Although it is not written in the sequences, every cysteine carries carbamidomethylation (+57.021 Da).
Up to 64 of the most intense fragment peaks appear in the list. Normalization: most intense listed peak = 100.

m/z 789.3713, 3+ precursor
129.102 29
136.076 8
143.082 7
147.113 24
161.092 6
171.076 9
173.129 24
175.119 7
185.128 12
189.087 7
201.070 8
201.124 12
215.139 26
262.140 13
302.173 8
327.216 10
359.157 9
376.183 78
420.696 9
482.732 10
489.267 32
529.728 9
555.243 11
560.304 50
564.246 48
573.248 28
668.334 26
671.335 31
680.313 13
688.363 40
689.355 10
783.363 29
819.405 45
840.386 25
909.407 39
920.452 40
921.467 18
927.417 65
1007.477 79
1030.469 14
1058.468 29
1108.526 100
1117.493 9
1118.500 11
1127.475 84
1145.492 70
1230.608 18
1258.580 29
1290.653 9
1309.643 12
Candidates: {"LGRPEDDGSMSITSTMQAINDK": "99%"}
Modifications: none; Elemental formula: C95H160N28O38S2; Calculated monoisotopic mass: 2365.0890 Da; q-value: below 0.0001; Species: Solanum lycopersicum; Observed mass: 2365.092 Da; Residues whose order the peaks leave open: L1-R3, P4-D6
Fragment matches:
y1-18: 129.102
y1: 147.113
TS-28 internal: 161.092
TS-18 internal: 171.076
SI-28 internal: 173.129
AI internal: 185.128
TS internal: 189.087
SI internal: 201.124
IT internal: 215.139
y2: 262.140
SIT internal: 302.173
b3: 327.216
y3-17: 359.157
y3: 376.183
b8(2+): 420.696
y4: 489.267
b10(2+): 529.728
y5: 560.304
b11-18(2+): 564.246
b11(2+): 573.248
b6: 668.334
y6-17: 671.335
b13(2+): 680.313
y6: 688.363
b7: 783.363
y7: 819.405
b8: 840.386
b9-18: 909.407
y8: 920.452
b9: 927.417
y9: 1007.477
y10: 1108.526
a11: 1117.493
y21-17(2+): 1118.500
b11-18: 1127.475
b11: 1145.492
b12: 1258.580

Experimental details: This one is from Solanum lycopersicum. The sample was digested using trypsin. Spectrometer: Q Exactive.